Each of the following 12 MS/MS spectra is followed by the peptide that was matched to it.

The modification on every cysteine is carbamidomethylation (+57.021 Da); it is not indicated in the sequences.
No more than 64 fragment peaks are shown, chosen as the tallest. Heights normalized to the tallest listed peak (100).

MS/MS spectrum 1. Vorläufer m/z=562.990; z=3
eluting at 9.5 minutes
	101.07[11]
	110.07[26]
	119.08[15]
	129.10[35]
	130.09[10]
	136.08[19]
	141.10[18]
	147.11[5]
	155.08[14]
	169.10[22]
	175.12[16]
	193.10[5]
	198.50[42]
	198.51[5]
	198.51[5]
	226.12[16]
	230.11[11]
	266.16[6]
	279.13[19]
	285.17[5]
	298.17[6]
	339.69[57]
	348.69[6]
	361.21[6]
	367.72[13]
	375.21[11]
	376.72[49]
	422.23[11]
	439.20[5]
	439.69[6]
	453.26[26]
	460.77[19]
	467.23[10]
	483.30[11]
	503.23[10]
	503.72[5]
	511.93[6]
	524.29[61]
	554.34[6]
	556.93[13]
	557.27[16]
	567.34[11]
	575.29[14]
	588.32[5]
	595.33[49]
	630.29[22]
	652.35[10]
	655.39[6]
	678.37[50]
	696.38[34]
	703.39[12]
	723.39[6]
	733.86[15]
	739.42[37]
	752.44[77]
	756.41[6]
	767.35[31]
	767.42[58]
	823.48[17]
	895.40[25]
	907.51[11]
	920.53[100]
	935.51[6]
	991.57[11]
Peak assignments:
- 110.07: Imm-H
- 129.10: y1-H2O
- 130.09: y1-NH3
- 141.10: int(AP-CO)
- 147.11: y1
- 169.10: int(AP)
- 226.12: int(GAP)
- 266.16: int(HK)
- 285.17: b3
- 298.17: b7(2+)
- 339.69: b8-H2O(2+)
- 348.69: b8(2+)
- 367.72: y7-H2O(2+)
- 375.21: b9-H2O(2+)
- 376.72: y7(2+)
- 453.26: b5
- 460.77: y9(2+)
- 483.30: y4
- 524.29: b6
- 554.34: y5
- 567.34: a7
- 575.29: int(PAPTAH)
- 595.33: b7
- 655.39: y6
- 678.37: b8-H2O
- 696.38: b8
- 739.42: a9
- 752.44: y7
- 767.42: b9
- 823.48: y8
- 907.51: a11
- 920.53: y9
- 935.51: b11
- 991.57: y10
Best hit: RGAPAAATAPAPTAHKAK
Reliability: 0.99
Elemental formula: C73H123N25O21
Monoisotopic mass: 1685.9325 Da
Share of listed intensity explained: 70%
Species: Homo sapiens

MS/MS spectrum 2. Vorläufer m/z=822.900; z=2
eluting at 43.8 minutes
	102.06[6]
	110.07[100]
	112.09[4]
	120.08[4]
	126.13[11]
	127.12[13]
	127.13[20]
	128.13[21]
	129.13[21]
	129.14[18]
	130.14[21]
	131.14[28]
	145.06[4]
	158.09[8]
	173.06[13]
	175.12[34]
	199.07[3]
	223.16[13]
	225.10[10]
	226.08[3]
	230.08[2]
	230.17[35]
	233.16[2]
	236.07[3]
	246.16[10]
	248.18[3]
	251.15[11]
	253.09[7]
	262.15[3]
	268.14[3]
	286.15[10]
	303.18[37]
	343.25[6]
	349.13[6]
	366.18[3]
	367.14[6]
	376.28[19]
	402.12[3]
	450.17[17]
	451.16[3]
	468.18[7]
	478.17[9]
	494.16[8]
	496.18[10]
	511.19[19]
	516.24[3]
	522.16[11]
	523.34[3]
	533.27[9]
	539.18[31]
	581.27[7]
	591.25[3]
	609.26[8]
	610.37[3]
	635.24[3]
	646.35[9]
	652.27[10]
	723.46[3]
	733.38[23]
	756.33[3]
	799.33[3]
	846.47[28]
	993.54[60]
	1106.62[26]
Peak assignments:
- 102.06: Imm-E
- 110.07: Imm-H
- 112.09: Imm-R-NH3
- 120.08: Imm-F
- 145.06: a1
- 158.09: y1-NH3
- 173.06: b1
- 175.12: y1
- 223.16: int(HL-CO)
- 225.10: int(DH-CO)
- 230.08: int(ND)
- 251.15: int(HL)
- 253.09: int(DH)
- 286.15: y2-NH3
- 303.18: y2
- 366.18: int(DHL)
- 367.14: int(NDH)
- 402.12: b3
- 511.19: a4
- 516.24: y4-NH3
- 522.16: b4-NH3
- 533.27: y4
- 539.18: b4
- 635.24: b5-NH3
- 646.35: y5
- 652.27: b5
- 733.38: y6
- 799.33: b6
- 846.47: y7
- 993.54: y8
- 1106.62: y9
Best hit: (+43.01)-ENDHLFLSLTEQR
Reliability: 0.99
Elemental formula: C70H109N21O25
Monoisotopic mass: 1643.7903 Da
Share of listed intensity explained: 60%
Species: Homo sapiens

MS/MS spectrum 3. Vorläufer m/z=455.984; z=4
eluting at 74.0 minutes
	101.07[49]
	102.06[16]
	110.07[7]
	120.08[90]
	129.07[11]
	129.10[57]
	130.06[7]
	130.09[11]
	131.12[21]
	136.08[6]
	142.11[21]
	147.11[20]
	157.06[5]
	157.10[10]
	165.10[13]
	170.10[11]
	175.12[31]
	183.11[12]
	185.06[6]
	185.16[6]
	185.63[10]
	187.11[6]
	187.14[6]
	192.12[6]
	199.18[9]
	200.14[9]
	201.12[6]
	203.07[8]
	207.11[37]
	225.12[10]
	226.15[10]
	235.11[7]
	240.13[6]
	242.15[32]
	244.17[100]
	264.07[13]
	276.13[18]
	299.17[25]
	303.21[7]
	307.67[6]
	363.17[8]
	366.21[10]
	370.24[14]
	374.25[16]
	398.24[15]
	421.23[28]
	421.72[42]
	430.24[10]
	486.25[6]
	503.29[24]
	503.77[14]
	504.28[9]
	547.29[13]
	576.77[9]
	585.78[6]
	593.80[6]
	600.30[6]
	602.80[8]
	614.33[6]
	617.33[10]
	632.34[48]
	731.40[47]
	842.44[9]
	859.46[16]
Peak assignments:
- 101.07: Imm-Q
- 102.06: Imm-E
- 120.08: Imm-F
- 129.10: int(GV-CO)
- 157.10: int(GV)
- 175.12: y1
- 185.06: int(SD-H2O)
- 187.11: int(VS)
- 200.14: int(AK)
- 203.07: int(SD)
- 207.11: int(SF-CO)
- 225.12: b2-NH3
- 235.11: int(SF)
- 242.15: b2
- 276.13: int(FQ)
- 299.17: b3
- 303.21: y2
- 307.67: y5-H2O(2+)
- 363.17: int(QSF)
- 366.21: y6(2+)
- 370.24: a4
- 374.25: y3
- 398.24: b4
- 421.23: y7-H2O(2+)
- 421.72: y7-NH3(2+)
- 430.24: y7(2+)
- 503.29: y4
- 503.77: y8(2+)
- 547.29: y9(2+)
- 600.30: b6
- 602.80: y10-NH3(2+)
- 614.33: y5-H2O
- 632.34: y5
- 731.40: y6
- 842.44: y7-NH3
- 859.46: y7
Best hit: LQGVSDQSFQVEEAKR
Reliability: 0.99
Elemental formula: C77H125N23O28
Monoisotopic mass: 1819.9064 Da
Share of listed intensity explained: 68%
Species: Homo sapiens

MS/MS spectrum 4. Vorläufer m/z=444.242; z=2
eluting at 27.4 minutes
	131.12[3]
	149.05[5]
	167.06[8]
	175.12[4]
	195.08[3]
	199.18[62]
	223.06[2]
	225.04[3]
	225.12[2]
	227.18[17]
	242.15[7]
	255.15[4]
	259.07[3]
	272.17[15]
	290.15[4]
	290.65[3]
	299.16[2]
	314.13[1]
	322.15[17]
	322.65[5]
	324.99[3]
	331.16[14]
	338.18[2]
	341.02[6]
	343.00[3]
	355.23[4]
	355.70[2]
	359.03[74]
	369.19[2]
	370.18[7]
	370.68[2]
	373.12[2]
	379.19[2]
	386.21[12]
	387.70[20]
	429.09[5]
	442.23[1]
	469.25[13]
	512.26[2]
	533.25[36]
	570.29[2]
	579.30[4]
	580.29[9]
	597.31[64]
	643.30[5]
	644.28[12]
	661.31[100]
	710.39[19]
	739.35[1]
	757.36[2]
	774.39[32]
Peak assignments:
- 175.12: y1
- 199.18: a2
- 227.18: b2
- 242.15: int(LQ)
- 255.15: y2-NH3
- 272.17: y2
- 299.16: y5-CH4SO(2+)
- 331.16: y5(2+)
- 355.23: b3
- 355.70: y6-CH4SO(2+)
- 369.19: y3-NH3
- 379.19: y6-NH3(2+)
- 386.21: y3
- 387.70: y6(2+)
- 469.25: y4-CH4SO
- 533.25: y4
- 597.31: y5-CH4SO
- 644.28: y5-NH3
- 661.31: y5
- 710.39: y6-CH4SO
- 757.36: y6-NH3
- 774.39: y6
Best hit: ILQM(+15.99)NPR
Reliability: 0.99
Elemental formula: C37H66N12O11S
Monoisotopic mass: 886.4695 Da
Share of listed intensity explained: 70%

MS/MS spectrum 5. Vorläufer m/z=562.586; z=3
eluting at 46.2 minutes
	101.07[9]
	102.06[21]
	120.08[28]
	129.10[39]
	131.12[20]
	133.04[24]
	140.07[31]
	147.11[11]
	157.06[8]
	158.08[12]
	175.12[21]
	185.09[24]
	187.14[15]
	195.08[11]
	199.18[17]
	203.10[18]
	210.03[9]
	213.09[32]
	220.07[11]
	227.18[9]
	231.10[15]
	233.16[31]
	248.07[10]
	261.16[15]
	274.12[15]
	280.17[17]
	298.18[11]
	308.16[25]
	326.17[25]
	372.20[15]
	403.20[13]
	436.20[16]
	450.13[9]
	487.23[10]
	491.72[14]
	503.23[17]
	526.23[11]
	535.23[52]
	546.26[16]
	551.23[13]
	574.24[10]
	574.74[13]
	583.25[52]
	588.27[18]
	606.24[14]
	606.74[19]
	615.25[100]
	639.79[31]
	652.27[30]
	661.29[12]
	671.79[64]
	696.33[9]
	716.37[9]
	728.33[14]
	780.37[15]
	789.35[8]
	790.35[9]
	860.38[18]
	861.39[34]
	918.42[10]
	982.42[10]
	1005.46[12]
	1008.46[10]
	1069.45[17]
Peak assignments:
- 102.06: a1
- 133.04: Imm-C(cam)
- 175.12: y1
- 199.18: int(IL-CO)
- 203.10: a2
- 213.09: b2-H2O
- 220.07: int(CS-CO)
- 227.18: int(IL)
- 231.10: b2
- 248.07: int(CS)
- 274.12: int(LC)
- 326.17: b3-H2O
- 372.20: y3-CH4SO
- 436.20: y3
- 450.13: int(CSSD)
- 487.23: y4-CH4SO
- 491.72: y8(2+)
- 503.23: y9-CH4SO(2+)
- 526.23: y9-H2O(2+)
- 535.23: y9(2+)
- 551.23: y4
- 583.25: y10-CH4SO(2+)
- 588.27: y5-CH4SO
- 606.24: y10-H2O(2+)
- 606.74: y10-NH3(2+)
- 615.25: y10(2+)
- 639.79: y11-CH4SO(2+)
- 652.27: y5
- 671.79: y11(2+)
- 696.33: y12-CH4SO(2+)
- 716.37: y6-CH4SO
- 728.33: y12(2+)
- 780.37: y6
- 918.42: y8-CH4SO
- 982.42: y8
- 1005.46: y9-CH4SO
- 1069.45: y9
Best hit: ETILCSSDKTDM(+15.99)NR
Reliability: 0.99
Elemental formula: C65H112N20O28S2
Monoisotopic mass: 1684.7396 Da
Share of listed intensity explained: 63%
Species: Homo sapiens

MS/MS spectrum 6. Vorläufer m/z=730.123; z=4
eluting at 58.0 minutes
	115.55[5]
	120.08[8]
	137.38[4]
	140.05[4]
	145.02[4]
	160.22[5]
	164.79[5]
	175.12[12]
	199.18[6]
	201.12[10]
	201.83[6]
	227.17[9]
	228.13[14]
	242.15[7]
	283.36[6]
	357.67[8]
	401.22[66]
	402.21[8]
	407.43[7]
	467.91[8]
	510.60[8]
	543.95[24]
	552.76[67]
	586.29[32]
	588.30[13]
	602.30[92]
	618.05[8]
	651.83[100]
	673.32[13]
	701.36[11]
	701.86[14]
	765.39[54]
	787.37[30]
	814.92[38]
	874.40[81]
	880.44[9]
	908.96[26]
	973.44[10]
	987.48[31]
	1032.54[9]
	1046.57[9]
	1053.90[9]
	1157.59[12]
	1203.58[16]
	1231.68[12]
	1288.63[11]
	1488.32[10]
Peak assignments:
- 175.12: y1
- 199.18: int(LL-CO)
- 201.12: int(LS)
- 227.17: int(LL)
- 228.13: int(VQ)
- 357.67: b7-H2O(2+)
- 401.22: y3
- 467.91: b14(3+)
- 510.60: b15(3+)
- 552.76: b11(2+)
- 586.29: y5
- 602.30: b12(2+)
- 651.83: b13(2+)
- 673.32: y6
- 701.36: b14(2+)
- 701.86: b14(2+) isotope
- 765.39: b15(2+)
- 787.37: y7
- 814.92: b16(2+)
- 874.40: y8
- 880.44: b17(2+)
- 908.96: b18(2+)
- 987.48: y9
- 1157.59: y11
- 1203.58: b12
- 1288.63: y12
Best hit: HVDAHATLSDGVVVQVMGLLSNSGQPER via the M+1 peak
Reliability: 0.90
Elemental formula: C123H202N38O42S
Monoisotopic mass: 2915.4560 Da
Share of listed intensity explained: 82%
Species: Homo sapiens

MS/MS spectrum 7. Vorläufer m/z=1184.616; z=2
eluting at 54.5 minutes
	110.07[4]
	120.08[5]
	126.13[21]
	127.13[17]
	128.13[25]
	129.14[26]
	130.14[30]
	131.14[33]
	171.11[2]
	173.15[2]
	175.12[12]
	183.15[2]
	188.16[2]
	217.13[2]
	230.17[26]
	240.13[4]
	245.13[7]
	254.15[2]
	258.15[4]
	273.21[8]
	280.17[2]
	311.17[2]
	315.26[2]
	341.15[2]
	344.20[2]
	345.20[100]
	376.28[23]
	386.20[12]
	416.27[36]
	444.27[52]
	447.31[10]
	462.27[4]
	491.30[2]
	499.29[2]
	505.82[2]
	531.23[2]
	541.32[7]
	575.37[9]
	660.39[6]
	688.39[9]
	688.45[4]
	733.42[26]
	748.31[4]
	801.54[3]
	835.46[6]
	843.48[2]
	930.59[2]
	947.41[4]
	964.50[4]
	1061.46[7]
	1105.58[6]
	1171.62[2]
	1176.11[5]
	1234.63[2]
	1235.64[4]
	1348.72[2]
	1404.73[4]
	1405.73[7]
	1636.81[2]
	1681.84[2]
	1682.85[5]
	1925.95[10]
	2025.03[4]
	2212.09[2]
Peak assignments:
- 120.08: Imm-F
- 175.12: y1
- 344.20: y3-NH3
- 462.27: y4
- 733.42: y7
- 1105.58: y11
- 1234.63: y12
- 1404.73: y14
- 1405.73: y14 isotope
Best hit: TKDVPFFEGLEGSIDTGITVSR
Reliability: 0.90
Elemental formula: C105H166N26O36
Monoisotopic mass: 2367.1958 Da
Share of listed intensity explained: 11%
Species: Homo sapiens

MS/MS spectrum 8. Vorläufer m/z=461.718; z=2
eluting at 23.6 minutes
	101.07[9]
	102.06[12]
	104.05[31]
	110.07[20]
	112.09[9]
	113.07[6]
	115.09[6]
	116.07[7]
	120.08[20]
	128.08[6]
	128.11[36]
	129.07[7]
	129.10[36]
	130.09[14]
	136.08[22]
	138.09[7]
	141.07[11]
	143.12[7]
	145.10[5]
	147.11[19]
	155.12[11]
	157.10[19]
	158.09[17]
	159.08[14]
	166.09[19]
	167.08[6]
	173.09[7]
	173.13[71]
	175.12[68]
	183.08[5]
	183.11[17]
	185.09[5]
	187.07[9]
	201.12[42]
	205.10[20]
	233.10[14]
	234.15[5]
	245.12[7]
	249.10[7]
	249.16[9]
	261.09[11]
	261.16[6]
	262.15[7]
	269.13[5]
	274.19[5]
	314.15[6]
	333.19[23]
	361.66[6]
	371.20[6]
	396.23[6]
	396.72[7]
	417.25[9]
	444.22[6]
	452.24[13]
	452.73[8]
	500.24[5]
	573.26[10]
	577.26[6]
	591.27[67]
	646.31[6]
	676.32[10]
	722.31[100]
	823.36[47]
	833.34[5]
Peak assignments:
- 102.06: Imm-E
- 104.05: Imm-M
- 112.09: Imm-R-NH3
- 141.07: int(AS-H2O)
- 158.09: y1-NH3
- 159.08: int(AS)
- 173.13: a2
- 175.12: y1
- 183.11: b2-H2O
- 201.12: b2
- 205.10: int(TM-CO)
- 233.10: int(TM)
- 245.12: y2-NH3
- 261.09: int(ME)
- 262.15: y2
- 314.15: b3-H2O
- 333.19: y3
- 361.66: y6(2+)
- 444.22: y4-H2O
- 573.26: y5-H2O
- 591.27: y5
- 722.31: y6
- 823.36: y7
Best hit: VTMEEASR
Reliability: 0.99
Elemental formula: C36H63N11O15S
Monoisotopic mass: 921.4226 Da
Share of listed intensity explained: 59%
Species: Homo sapiens

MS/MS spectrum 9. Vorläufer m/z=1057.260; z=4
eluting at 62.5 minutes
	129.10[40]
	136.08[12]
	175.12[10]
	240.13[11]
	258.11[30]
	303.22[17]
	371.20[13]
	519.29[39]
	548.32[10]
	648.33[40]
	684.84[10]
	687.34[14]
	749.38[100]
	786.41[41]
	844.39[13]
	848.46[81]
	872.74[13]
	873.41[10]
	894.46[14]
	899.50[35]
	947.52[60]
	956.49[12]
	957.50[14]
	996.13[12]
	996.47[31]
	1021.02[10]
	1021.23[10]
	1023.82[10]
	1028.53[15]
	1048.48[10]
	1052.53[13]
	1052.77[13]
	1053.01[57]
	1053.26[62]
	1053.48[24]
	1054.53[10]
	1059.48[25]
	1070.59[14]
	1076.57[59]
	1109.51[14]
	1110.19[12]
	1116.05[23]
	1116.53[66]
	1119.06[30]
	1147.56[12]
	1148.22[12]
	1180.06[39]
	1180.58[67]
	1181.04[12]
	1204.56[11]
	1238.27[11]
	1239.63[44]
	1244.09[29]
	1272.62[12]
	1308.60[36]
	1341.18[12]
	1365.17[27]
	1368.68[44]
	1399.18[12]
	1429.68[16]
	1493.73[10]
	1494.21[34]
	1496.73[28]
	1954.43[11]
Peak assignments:
- 136.08: Imm-Y
- 175.12: y1
- 240.13: b2-NH3
- 258.11: int(QE)
- 303.22: y2
- 371.20: int(ELQ)
- 519.29: y4
- 648.33: y5
- 684.84: y11(2+)
- 687.34: b6
- 749.38: y6
- 786.41: b7
- 848.46: y7
- 872.74: b22(3+)
- 899.50: b8
- 947.52: y8
- 996.13: b25(3+)
- 996.47: b25(3+) isotope
- 1028.53: b9
- 1052.77: precursor-NH3(4+)
- 1053.01: precursor-NH3(4+) isotope
- 1053.26: precursor-NH3(4+) 2nd isotope
- 1054.53: y17(2+)
- 1059.48: b18(2+)
- 1076.57: y9
- 1109.51: y27(3+)
- 1116.05: b19(2+)
- 1119.06: y18(2+)
- 1180.06: b20(2+)
- 1239.63: y10
- 1244.09: b21(2+)
- 1272.62: b11
- 1308.60: b22(2+)
- 1365.17: b23(2+)
- 1368.68: y11
- 1493.73: b25(2+)
- 1496.73: y12
Best hit: KQEETAVLEEDSADWEKELQQELQEYEVVTESEKR via the M+1 peak
Reliability: 0.85
Elemental formula: C180H282N46O71
Monoisotopic mass: 4223.9870 Da
Share of listed intensity explained: 70%
Species: Homo sapiens

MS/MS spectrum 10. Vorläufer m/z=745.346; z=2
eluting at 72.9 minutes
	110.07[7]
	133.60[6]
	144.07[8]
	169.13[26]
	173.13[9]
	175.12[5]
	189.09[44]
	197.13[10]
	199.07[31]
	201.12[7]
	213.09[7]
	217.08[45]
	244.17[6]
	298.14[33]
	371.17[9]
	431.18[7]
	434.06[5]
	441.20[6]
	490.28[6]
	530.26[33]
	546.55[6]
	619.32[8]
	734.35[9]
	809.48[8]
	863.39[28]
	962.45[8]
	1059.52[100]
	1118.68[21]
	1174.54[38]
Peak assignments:
- 169.13: int(PV-CO)
- 173.13: int(TV-CO)
- 175.12: y1
- 189.09: a2
- 197.13: int(PV)
- 199.07: b2-H2O
- 201.12: int(TV)
- 213.09: int(DP)
- 217.08: b2
- 298.14: b3-H2O
- 431.18: b4
- 441.20: int(DPVQ(+0.98))
- 490.28: y4
- 530.26: y9(2+)
- 619.32: y5
- 734.35: y6
- 863.39: y7
- 962.45: y8
- 1059.52: y9
- 1174.54: y10
Best hit: DTVDPVQ(+0.98)DEMLAR
Reliability: 0.99
Elemental formula: C61H100N16O25S
Monoisotopic mass: 1488.6766 Da
Share of listed intensity explained: 86%
Species: Homo sapiens

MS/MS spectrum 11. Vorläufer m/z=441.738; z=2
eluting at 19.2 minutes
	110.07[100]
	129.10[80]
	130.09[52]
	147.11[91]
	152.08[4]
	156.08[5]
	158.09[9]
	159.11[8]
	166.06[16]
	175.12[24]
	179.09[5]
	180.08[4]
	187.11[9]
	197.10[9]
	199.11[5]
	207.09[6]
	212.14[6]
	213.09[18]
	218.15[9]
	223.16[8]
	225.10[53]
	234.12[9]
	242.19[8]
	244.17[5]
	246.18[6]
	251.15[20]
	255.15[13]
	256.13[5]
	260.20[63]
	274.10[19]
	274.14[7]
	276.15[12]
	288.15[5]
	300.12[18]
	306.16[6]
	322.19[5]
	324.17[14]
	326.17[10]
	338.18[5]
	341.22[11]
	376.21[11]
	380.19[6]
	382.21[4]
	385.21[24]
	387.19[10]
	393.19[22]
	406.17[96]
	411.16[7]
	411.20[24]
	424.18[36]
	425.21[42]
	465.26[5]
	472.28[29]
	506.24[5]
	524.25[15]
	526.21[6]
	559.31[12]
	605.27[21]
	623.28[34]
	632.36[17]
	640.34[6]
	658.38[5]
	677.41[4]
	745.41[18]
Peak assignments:
- 110.07: Imm-H
- 129.10: y1-H2O
- 130.09: y1-NH3
- 147.11: y1
- 159.11: int(SV-CO)
- 187.11: int(SV)
- 197.10: a2
- 207.09: b2-H2O
- 213.09: int(PD)
- 225.10: b2
- 242.19: y2-H2O
- 256.13: int(SVS-H2O)
- 260.20: y2
- 274.14: int(SVS)
- 300.12: int(SPD)
- 306.16: b3-H2O
- 324.17: b3
- 326.17: int(PDL)
- 393.19: b4-H2O
- 411.20: b4
- 472.28: y4
- 559.31: y5
- 605.27: b6-H2O
- 623.28: b6
- 658.38: y6
- 745.41: y7
Best hit: HSVSPDLK
Reliability: 0.99
Elemental formula: C38H63N11O13
Monoisotopic mass: 881.4607 Da
Share of listed intensity explained: 59%
Species: Homo sapiens

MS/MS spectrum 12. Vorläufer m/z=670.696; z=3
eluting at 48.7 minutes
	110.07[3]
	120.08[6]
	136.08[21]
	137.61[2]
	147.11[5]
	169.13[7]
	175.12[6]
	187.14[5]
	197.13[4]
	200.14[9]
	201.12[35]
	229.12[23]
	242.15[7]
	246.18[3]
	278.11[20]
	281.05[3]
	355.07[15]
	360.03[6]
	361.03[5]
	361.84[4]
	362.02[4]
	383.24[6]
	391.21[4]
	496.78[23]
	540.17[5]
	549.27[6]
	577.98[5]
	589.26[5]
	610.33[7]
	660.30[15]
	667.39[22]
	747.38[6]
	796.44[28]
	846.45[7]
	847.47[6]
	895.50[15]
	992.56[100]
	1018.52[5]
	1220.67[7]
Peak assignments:
- 110.07: Imm-H
- 136.08: Imm-Y
- 147.11: y1
- 169.13: int(PV-CO)
- 197.13: int(PV)
- 201.12: a2
- 229.12: b2
- 242.15: int(IQ)
- 246.18: y2
- 278.11: int(YN)
- 383.24: y3
- 496.78: y9(2+)
- 610.33: b6-H2O
- 667.39: y6
- 796.44: y7
- 895.50: y8
- 992.56: y9
- 1018.52: b9
Best hit: N(+0.98)LIQSAYNLPVEGNIHVK
Reliability: 0.85
Elemental formula: C90H144N24O28
Monoisotopic mass: 2009.0582 Da
Share of listed intensity explained: 72%
Species: Homo sapiens

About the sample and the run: Taxon: Homo sapiens. Proteins were proteolysed with trypsin. Frag. method: HCD.